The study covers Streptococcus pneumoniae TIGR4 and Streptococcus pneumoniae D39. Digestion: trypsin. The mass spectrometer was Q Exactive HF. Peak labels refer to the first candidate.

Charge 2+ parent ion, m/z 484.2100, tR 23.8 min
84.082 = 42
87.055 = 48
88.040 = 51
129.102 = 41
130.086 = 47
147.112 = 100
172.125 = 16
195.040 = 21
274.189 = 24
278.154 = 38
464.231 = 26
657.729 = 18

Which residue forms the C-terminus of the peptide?
Lysine [K].

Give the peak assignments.
147.112,y(1)+
278.154,y(2)+
464.231,y(3)+
129.102,y(1)-H2O+
130.086,y(1)-NH3+
87.055,a(1)+
84.082,immonium K-NH3

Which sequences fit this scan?
1) NNM[Oxidation]QWMK	confident

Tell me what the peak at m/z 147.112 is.
At m/z 147.112 the ion is y(1)+, which denotes the last residue (K), charge 1+.